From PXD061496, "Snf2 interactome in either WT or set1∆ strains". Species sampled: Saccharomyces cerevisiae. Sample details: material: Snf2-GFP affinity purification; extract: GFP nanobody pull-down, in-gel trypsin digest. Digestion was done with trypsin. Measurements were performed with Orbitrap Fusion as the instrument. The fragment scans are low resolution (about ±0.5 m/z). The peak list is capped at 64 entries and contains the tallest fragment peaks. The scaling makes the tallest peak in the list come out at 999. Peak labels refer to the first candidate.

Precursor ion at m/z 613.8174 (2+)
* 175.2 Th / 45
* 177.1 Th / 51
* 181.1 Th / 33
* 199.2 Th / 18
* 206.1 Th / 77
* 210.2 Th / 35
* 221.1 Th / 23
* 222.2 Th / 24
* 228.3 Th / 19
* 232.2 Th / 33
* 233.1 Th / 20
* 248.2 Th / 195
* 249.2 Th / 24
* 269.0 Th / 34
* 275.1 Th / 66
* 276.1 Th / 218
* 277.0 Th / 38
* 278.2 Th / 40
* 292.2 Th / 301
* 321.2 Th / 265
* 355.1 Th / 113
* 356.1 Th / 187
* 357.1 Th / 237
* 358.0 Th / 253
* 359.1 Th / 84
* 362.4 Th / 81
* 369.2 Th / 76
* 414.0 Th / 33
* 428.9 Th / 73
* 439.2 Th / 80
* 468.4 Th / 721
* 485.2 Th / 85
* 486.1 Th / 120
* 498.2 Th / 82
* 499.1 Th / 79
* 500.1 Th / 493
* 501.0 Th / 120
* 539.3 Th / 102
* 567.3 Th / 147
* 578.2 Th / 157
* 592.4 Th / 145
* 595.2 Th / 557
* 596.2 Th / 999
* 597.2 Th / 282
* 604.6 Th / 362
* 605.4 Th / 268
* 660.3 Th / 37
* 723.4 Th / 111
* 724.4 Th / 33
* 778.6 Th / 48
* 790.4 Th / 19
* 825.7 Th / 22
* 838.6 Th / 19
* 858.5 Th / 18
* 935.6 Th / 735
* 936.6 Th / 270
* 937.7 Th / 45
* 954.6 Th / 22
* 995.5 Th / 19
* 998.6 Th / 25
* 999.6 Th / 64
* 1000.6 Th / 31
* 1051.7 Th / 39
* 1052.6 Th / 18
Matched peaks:
- 935.6: y8
- 468.4: y3 or y8 2+
- 604.6: p-H2O 2+
- 292.2: b2
- 936.6: y8 M+1
- 567.3: y4
- 486.1: b4-H2O
- 723.4: y6
- 362.4: y6 2+
- 369.2: y2
- 275.1: b2-NH3
- 175.2: y1
- 660.3: b6
- 724.4: y6 M+1
- 858.5: b8
- 1052.6: b9
Candidate sequences:
1) YQPDGVVVH[Carbamidomethyl]R	0.70
Precursor neutral mass: 1225.620 Da